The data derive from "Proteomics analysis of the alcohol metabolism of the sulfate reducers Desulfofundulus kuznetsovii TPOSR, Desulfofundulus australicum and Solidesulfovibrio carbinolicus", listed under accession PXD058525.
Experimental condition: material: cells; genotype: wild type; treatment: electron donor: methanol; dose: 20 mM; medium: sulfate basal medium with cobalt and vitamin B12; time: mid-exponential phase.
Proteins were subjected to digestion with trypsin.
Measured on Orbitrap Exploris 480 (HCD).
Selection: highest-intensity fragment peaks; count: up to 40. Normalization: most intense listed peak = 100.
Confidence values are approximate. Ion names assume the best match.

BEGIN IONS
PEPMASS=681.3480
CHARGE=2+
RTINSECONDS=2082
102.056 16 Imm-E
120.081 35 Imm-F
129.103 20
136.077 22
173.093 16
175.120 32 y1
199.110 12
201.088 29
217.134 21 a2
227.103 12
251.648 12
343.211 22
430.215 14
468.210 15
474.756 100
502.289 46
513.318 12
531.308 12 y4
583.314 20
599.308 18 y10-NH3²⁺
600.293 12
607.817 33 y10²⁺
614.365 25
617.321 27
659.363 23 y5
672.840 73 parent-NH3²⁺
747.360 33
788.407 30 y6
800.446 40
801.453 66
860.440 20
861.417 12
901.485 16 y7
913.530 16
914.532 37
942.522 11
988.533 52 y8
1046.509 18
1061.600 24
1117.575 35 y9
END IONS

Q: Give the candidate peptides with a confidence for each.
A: FPESLEQAVWR (prob. 99%)
Probable second peptide in the scan: GAATFIWTAVPAR [z=2] - 343.211: y3, 513.318: y5, 614.365: y6, 800.446: y7, 913.530: y8